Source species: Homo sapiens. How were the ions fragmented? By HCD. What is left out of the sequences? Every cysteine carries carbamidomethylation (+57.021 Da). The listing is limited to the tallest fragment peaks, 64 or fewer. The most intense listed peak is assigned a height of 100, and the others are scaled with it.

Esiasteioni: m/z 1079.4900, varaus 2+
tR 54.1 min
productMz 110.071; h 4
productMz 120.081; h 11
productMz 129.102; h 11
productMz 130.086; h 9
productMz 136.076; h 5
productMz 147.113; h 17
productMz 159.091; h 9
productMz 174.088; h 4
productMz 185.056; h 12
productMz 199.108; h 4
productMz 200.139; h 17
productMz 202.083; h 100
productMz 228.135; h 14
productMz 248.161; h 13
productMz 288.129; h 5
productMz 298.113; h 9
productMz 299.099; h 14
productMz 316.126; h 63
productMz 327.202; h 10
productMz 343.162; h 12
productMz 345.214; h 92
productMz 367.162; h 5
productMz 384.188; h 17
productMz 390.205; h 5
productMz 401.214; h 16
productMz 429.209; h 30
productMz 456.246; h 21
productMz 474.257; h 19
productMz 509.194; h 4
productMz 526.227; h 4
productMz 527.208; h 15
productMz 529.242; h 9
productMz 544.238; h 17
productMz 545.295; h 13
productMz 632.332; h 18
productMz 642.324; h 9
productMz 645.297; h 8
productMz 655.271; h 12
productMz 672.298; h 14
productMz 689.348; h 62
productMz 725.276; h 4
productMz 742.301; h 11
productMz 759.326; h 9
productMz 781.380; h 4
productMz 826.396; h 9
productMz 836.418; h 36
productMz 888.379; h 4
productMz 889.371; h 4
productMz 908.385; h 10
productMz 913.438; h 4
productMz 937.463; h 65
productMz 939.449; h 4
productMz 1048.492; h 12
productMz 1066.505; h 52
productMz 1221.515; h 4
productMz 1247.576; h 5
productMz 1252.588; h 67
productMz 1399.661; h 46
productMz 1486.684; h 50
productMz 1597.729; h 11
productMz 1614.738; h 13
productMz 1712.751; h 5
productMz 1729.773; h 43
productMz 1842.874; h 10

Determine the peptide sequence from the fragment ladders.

Precursor at m/z 1079.4900 and 2+, hence neutral mass 2156.965 Da.

y ions in order from the C-terminus, measured from water plus a proton (19.018):
y1 147.113: +128.095 = K
y2 248.161: +101.048 = T
y3 345.214: +97.053 = P
y4 474.257: +129.043 = E
y5 545.295: +71.038 = A
y6 632.332: +87.037 = S
y7 689.348: +57.016 = G
y8 836.418: +147.070 = F
y9 937.463: +101.045 = T
y10 1066.505: +129.042 = E
y11 1252.588: +186.083 = W
y12 1399.661: +147.073 = F
y13 1486.684: +87.023 = S
y14 1614.738: +128.054 = Q
y15 1729.773: +115.035 = D
y16 1842.874: +113.101 = L/I
Gap between the last y ion and the whole peptide (MH+): 315.10 = a gap, not read here

b series, read from the N-terminus, beginning at a proton (1.007):
b2 202.083: +201.076 = a gap that fits N + S (order open)
b3 316.126: +114.043 = N
b4 429.209: +113.083 = L/I
b5 544.238: +115.029 = D
b6 672.298: +128.060 = Q
b7 759.326: +87.028 = S
b 1221.515: +462.189 = a gap, not read here

These singly charged ions give only part of the sequence: (201.076 Da)NLDQSFWETFGSAEPTK. Mass does not tell L from I, so L stands for either.

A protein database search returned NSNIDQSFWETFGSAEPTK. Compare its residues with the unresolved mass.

- NS: calculated 201.075, observed 201.076
Its calculated mass is 2156.965 Da, and the precursor gives 2156.965.

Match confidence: 99%
Peaks accounted for: 120.081 immonium F | 129.102 y1-H2O | 130.086 y1-NH3 | 147.113 y1 | 159.091 immonium W | 174.088 a2 | 185.056 b2-NH3 | 199.108 int(PT) | 200.139 int(NI-CO) | 202.083 b2 | 228.135 int(NI) | 248.161 y2 | 288.129 a3 | 298.113 b3-H2O | 299.099 b3-NH3 | 316.126 b3 | 327.202 y3-H2O | 343.162 int(NID) | 345.214 y3 | 401.214 a4 | 429.209 b4 | 456.246 y4-H2O | 474.257 y4 | 526.227 b5-H2O | 527.208 b5-NH3 | 544.238 b5 | 545.295 y5 | 632.332 y6 | 655.271 b6-NH3 | 672.298 b6 | 689.348 y7 | 742.301 b7-NH3 | 759.326 b7 | 836.418 y8 | 888.379 b8-H2O | 889.371 b8-NH3 | 937.463 y9 | 1048.492 y10-H2O | 1066.505 y10 | 1221.515 b10 | 1252.588 y11 | 1399.661 y12 | 1486.684 y13 | 1597.729 y14-NH3 | 1614.738 y14 | 1712.751 y15-NH3 | 1729.773 y15 | 1842.874 y16